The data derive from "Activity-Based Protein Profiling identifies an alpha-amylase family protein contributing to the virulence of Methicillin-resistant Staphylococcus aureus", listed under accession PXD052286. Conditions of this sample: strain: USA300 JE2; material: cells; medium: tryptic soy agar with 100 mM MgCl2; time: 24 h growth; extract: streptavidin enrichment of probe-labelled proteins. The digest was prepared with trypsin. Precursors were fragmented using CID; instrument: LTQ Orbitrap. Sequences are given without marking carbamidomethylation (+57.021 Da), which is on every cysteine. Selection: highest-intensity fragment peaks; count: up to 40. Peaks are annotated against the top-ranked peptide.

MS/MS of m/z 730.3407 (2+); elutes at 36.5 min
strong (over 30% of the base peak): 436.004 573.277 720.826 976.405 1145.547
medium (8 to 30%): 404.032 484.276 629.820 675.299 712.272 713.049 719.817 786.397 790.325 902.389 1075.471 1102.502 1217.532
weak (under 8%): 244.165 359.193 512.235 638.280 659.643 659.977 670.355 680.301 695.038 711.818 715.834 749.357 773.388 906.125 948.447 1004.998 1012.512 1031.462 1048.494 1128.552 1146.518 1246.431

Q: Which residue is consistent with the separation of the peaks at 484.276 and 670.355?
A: The gap equals 186.079 and corresponds to tryptophan (W), which has a residue mass of 186.079.

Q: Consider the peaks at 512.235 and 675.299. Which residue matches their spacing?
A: Between the peaks lies a gap of 163.064, matching tyrosine (Y), for which the residue mass is 163.063.

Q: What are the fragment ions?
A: {"b5": 484.276, "y4": 512.235, "y10^2": 638.280, "b6": 670.355, "y5": 675.299, "y6": 790.325, "b8": 948.447, "y7": 976.405, "y8": 1075.471, "y9": 1146.518}

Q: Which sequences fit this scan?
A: ALEAVWDYSYDK
Conf.: very high
Alternatives: nothing close

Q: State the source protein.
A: Anaerobic (Class III) ribonucleotide reductase large subunit chain (nrdD, Q93S19), residues 525 to 536 (other genes whose proteins hold it: 3).

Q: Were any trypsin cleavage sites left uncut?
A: It has none.